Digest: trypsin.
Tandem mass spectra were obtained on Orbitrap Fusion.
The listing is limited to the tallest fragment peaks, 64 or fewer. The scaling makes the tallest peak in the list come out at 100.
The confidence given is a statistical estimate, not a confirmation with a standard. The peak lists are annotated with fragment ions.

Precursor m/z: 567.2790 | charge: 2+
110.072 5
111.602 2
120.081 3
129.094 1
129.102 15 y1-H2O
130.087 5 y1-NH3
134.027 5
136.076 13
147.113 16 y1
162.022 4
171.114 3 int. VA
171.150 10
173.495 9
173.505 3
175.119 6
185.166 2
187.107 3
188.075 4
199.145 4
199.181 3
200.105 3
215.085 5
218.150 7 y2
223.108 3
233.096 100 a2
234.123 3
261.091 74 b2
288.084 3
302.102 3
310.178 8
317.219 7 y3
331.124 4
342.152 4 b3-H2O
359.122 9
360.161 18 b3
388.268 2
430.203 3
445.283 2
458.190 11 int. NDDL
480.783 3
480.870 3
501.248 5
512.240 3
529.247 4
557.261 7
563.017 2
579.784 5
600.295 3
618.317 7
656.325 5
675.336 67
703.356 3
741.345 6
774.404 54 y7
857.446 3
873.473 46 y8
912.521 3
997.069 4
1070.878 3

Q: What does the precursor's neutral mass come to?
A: 1132.543 Da, which is the difference m/z − 1.00728 multiplied by 2.

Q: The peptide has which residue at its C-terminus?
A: Lysine (K)

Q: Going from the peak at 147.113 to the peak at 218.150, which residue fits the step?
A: They sit 71.037 apart, and that matches alanine (A) (residue mass 71.037).

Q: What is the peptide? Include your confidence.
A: VC(cm)VNDDLVAK
How sure: very strong, 99%
Alternative assignments: n/a

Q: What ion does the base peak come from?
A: The ion a2 gives the peak at m/z 233.096; it corresponds to the first 2 residues (VC), charge 1+, minus CO.

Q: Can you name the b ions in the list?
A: b2 and b3.

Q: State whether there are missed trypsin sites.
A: There are none.

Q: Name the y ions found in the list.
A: y1, y2, y3, y7 and y8.